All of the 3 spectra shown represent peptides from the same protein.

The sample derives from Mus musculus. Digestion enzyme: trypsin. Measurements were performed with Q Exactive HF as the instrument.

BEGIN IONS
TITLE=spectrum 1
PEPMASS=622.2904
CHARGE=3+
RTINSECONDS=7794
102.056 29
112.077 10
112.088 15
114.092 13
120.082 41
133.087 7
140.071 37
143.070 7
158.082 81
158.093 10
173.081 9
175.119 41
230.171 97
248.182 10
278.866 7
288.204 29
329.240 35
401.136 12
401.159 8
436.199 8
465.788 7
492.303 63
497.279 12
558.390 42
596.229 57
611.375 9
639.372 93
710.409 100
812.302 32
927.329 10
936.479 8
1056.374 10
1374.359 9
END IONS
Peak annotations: {"b4": 710.409, "intact tag": 230.171, "b3": 639.372, "b2": 492.303, "y4": 596.229, "y1": 175.119, "imm(F)": 120.082, "b1": 329.240, "y6": 812.302, "imm(E)": 102.056, "imm(R-NH3)": 112.088, "y1-NH3": 158.093, "y7": 927.329, "y8": 1056.374, "a3": 611.375, "y3": 436.199}
Potential peptides:
#1 [TMT6plex]-VYFAVEDTDC[Carbamidomethyl]C[Carbamidomethyl]TR: 0.99

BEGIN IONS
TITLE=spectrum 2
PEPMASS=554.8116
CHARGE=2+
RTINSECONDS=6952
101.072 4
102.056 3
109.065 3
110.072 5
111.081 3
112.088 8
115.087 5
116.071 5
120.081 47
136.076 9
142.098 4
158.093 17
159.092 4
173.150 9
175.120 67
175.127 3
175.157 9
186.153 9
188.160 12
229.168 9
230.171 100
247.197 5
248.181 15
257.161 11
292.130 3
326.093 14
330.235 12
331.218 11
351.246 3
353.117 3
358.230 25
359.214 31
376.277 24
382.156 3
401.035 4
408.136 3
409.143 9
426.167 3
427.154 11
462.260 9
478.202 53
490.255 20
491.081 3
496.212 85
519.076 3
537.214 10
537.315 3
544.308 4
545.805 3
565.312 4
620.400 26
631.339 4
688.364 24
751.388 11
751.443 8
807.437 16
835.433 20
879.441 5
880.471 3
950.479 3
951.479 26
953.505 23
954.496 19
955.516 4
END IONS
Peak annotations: {"intact tag": 230.171, "y1": 175.120, "imm(F)": 120.081, "b1": 358.230, "b4": 688.364, "b5": 835.433, "y1-NH3": 158.093, "a5": 807.437, "a1": 330.235, "y2-NH3": 257.161, "y6": 751.388, "imm(R-NH3)": 112.088, "b3": 631.339, "b2": 544.308, "imm(W)": 159.092, "y5": 565.312, "imm(Q)": 101.072, "int(SGF)": 292.130, "precursor-H2O 2+": 545.805}
Potential peptides:
#1 [TMT6plex]-QWSGFVR: 0.98

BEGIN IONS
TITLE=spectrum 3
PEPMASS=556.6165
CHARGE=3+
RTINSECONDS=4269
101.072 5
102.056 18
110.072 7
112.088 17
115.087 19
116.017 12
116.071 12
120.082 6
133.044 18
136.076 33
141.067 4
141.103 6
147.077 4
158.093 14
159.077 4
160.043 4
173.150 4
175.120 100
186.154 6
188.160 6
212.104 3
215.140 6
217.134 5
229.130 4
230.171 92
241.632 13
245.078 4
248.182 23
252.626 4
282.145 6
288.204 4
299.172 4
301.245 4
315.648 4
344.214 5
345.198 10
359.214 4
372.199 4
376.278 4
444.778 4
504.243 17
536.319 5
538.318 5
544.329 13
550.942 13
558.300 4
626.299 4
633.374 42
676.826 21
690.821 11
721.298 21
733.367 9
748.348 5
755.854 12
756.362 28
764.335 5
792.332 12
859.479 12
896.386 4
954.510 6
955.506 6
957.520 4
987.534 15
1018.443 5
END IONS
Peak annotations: {"y1": 175.120, "intact tag": 230.171, "y5": 633.374, "b4": 721.298, "imm(C(cam))": 133.044, "b2": 504.243, "imm(R-NH3)": 112.088, "y9-NH3": 987.534, "y1-NH3": 158.093, "precursor-NH3 3+": 550.942, "b5": 792.332, "y7-NH3": 859.479, "b10 2+": 690.821, "imm(F)": 120.082, "b7-NH3": 1018.443, "y4": 536.319, "b1": 344.214, "a5": 764.335, "y2": 288.204, "int(GASR)": 372.199}
Potential peptides:
#1 [TMT6plex]-NC[Carbamidomethyl]C[Carbamidomethyl]GASRPFTLR: 0.99

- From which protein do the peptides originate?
  Phospholipid scramblase 1 (Plscr1, Q9JJ00).

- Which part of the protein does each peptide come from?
  VYFAVEDTDCCTR (148-160), NCCGASRPFTLR (161-172), QWSGFVR (271-277).

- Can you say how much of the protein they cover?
  Of the 328 residues in the protein, the peptides cover 32, or 10%.